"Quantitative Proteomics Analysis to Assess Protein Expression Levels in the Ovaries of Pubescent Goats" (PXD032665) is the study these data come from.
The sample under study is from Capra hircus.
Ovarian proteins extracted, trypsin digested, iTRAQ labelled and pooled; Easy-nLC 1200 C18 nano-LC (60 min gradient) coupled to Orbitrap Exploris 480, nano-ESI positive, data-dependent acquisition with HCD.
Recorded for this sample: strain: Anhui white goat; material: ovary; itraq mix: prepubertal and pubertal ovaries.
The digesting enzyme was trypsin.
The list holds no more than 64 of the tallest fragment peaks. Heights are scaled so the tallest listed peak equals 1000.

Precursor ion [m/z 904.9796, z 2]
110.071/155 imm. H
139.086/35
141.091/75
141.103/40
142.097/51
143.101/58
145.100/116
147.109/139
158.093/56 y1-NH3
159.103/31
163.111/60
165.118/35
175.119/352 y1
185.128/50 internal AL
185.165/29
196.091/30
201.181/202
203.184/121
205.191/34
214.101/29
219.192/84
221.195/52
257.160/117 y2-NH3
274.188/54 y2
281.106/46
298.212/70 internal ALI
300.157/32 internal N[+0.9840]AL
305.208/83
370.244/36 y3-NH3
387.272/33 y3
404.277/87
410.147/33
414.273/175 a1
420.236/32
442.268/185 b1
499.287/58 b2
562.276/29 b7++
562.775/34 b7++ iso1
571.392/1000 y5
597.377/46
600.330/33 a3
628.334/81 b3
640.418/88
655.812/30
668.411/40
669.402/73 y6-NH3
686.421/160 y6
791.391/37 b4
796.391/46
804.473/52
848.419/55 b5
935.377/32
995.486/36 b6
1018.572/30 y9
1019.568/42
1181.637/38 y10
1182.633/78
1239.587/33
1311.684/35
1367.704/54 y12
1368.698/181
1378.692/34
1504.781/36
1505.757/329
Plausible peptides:
#1 [+304.2054]-HGEYGFQN[+0.9840]ALIVR - 0.99
Chemical formula: C75[13C]7H125N22[15N]O23
Monoisotopic mass: 1807.9524 Da
Precursor mass error: -4.3 ppm
Bond coverage: 11 of 12
Precursor neutral mass: 1807.945 Da